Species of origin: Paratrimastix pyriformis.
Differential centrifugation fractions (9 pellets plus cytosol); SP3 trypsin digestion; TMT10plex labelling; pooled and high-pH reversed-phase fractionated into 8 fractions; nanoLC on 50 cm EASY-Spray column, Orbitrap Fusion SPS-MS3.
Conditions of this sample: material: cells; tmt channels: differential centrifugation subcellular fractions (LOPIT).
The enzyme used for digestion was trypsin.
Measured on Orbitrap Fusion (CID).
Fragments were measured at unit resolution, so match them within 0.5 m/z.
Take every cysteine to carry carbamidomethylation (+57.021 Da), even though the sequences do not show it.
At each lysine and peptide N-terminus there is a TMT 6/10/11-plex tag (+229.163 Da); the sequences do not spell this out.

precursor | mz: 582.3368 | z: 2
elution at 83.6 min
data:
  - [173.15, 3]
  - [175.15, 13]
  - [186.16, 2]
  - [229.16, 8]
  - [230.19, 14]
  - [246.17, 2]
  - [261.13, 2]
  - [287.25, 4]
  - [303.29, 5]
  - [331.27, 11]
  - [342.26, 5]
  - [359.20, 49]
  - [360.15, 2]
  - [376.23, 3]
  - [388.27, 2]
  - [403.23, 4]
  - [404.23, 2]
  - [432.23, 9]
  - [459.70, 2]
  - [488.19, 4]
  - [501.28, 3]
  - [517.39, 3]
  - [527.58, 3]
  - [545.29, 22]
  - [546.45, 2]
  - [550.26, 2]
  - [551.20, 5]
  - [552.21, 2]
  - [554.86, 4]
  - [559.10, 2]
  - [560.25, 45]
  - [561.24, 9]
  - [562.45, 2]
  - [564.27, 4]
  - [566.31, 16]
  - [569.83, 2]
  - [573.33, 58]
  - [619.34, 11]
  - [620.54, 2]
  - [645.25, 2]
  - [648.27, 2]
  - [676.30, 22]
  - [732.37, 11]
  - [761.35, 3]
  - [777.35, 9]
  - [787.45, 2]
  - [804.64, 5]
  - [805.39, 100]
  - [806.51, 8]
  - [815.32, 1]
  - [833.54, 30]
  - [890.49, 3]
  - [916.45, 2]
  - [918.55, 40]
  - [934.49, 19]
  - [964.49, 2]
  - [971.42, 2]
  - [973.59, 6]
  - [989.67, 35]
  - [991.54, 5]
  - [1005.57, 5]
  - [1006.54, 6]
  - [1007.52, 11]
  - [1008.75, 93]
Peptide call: TTLMEIAR
Est. probability: 99%
Precursor error: +0.7 ppm
Intensity explained: 61%
Bond coverage: 7 of 7
Protein match: CCT-beta (PAPYR_4665, A0ABQ8UPV6)
Species: Paratrimastix pyriformis
Residues whose order the peaks leave open: none
Annotation:
* 175.15 = y1 +R
* 246.17 = y2 +A
* 359.20 = y3 +I
* 488.19 = y4 +E
* 619.34 = y5 +M
* 732.37 = y6 +L
* 833.54 = y7 +T
* 331.27 = b1 +T
* 432.23 = b2 +T
* 545.29 = b3 +L
* 676.30 = b4 +M
* 805.39 = b5 +E
* 918.55 = b6 +I
* 989.67 = b7 +A
* 229.16 = y2-NH3
* 342.26 = y3-NH3
* 787.45 = b5-H2O
* 303.29 = a1
* 517.39 = a3
* 777.35 = a5
* 890.49 = a6
* 573.33 = prec-H2O(2+)
* 360.15 = y3+i
* 546.45 = b3+i
* 620.54 = y5+i
* 806.51 = b5+i